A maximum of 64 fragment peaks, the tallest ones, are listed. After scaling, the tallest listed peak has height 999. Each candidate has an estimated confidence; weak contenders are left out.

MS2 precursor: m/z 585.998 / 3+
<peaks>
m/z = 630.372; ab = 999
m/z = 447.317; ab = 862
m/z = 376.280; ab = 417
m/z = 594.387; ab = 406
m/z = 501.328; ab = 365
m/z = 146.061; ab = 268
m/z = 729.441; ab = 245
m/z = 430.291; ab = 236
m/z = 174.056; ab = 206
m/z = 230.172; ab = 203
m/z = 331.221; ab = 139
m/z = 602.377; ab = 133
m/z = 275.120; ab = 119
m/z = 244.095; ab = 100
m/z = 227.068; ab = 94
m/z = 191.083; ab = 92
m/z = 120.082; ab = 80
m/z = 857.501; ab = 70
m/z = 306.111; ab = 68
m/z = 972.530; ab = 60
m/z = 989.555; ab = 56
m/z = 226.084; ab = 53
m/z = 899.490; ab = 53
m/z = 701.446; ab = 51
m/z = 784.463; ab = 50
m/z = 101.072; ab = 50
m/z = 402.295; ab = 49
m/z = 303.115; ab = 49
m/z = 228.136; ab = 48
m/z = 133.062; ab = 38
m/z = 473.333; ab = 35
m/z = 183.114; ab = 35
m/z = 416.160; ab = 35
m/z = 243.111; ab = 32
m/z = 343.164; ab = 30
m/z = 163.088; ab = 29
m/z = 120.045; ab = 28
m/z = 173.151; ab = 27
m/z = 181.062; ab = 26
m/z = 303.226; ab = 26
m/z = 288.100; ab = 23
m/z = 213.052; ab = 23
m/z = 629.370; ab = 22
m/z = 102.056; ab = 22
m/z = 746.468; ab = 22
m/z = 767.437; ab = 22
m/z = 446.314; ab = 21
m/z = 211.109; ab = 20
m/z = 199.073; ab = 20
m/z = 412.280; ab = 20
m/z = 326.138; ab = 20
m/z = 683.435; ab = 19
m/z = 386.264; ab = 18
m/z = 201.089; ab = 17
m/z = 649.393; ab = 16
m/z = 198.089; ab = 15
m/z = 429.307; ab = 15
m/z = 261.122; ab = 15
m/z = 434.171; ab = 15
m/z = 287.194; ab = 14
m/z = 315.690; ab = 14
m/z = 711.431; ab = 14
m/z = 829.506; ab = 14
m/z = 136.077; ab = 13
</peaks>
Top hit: [TMT6plex]-TVAEVQDW[Trp->Kynurenin]FAK[TMT6plex]
Match confidence: 0.90
Modifications: a TMT 6/10/11-plex tag on the N-terminus, oxidation to kynurenine on W8 and a TMT 6/10/11-plex tag on K11
Chemical formula: C75[13C]8H128N16[15N]2O23
Share of listed intensity explained: 77%
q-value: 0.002
Identified fragments: 376.280 y(1)+, 447.317 y(2)+, 594.387 y(3)+, 784.463 y(4)+, 899.490 y(5)+, 331.221 b(1)+, 430.291 b(2)+, 501.328 b(3)+, 630.372 b(4)+, 729.441 b(5)+, 857.501 b(6)+, 972.530 b(7)+, 429.307 y(2)-H2O+, 767.437 y(4)-NH3+, 412.280 b(2)-H2O+, 711.431 b(5)-H2O+, 303.226 a(1)+, 402.295 a(2)+, 473.333 a(3)+, 602.377 a(4)+, 701.446 a(5)+, 829.506 a(6)+, 201.089 internal AE, 228.136 internal VQ, 244.095 internal QD, 306.111 internal DW[Trp->Kynurenin], 343.164 internal VQD, 434.171 internal QDW[Trp->Kynurenin], 101.072 imm Q, 102.056 imm E, 120.082 imm F, 230.172 whole tag

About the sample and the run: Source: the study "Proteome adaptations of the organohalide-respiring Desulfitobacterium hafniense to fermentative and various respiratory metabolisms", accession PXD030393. The biological source of the sample is Desulfitobacterium hafniense DCB-2. Cell pellets sonicated, SDS-solubilised, FASP digestion with Lys-C/trypsin, TMT10plex labelling, pooled, OFF-Gel fractionation into 12 fractions; nano RP C18 LC on Orbitrap Fusion Lumos, top-speed DDA with HCD. The sample: strain: DCB-2; material: cells; extract: OFF-Gel peptide fraction; fraction: 02. Digestion: trypsin. Peptides were fragmented with HCD and the spectra were recorded on Orbitrap Fusion Lumos.